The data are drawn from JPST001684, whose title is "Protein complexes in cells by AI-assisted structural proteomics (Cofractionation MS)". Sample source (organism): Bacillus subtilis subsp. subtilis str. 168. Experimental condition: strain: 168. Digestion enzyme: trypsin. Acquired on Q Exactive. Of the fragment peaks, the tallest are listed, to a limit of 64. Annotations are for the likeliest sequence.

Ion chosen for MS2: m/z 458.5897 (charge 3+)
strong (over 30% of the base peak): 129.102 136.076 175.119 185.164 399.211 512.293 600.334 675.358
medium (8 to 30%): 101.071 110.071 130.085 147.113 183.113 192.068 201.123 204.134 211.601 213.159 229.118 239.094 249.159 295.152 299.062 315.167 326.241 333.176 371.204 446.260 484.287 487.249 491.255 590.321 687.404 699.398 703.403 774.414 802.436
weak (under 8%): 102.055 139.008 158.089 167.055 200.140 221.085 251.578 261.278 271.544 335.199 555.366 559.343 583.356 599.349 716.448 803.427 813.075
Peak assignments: y1 +R (175.119) | y3 +SH (399.211) | y4 +I (512.293) | y5 +Y (675.358) | y6 +V (774.414) | b5 (487.249) | b6 +I (600.334) | b7 +V (699.398) | y2-NH3 (295.152) | imm. H (110.071) | imm. Y (136.076)
ID: KN(+0.98)GVSIVYISHR (strong, 95%)
Mods: deamidation on N2
Precursor error: +0.7 ppm
Matched intensity: 34%
Backbone bonds with an ion: 6 of 11
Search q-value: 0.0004
Taxon: Bacillus subtilis
Measured neutral mass: 1372.747 Da
Order taken from the database: K1-S5, S10-H11